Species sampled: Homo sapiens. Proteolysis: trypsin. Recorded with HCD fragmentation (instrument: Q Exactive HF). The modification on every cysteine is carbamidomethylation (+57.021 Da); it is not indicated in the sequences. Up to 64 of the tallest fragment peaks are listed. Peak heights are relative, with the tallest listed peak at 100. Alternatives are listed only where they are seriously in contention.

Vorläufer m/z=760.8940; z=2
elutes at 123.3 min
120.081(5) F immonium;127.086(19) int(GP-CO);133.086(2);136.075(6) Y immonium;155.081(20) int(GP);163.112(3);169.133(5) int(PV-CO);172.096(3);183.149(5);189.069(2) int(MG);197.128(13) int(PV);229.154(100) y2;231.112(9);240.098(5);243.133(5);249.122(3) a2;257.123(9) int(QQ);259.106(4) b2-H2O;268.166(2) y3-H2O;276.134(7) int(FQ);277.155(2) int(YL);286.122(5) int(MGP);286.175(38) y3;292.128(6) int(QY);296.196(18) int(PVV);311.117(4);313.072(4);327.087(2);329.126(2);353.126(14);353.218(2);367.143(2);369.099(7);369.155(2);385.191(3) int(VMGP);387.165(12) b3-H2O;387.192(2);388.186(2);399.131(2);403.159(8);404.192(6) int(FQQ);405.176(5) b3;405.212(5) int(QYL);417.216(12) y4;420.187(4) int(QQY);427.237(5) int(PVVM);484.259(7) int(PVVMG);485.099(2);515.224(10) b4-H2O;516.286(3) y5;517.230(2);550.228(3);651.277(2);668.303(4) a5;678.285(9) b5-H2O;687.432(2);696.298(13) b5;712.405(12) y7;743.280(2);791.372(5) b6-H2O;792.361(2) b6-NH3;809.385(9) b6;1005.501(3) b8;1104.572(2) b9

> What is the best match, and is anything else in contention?
  EFQQYLPVVMGPL, confident

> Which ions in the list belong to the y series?
y2, y3, y4, y5 and y7.

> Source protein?
Importin-5 (IPO5, O00410), residues 618 to 630.

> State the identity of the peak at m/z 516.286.
That's y5 at m/z 516.286, in other words the last 5 residues (VMGPL), charge 1+.

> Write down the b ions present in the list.
b3, b5, b6, b8 and b9.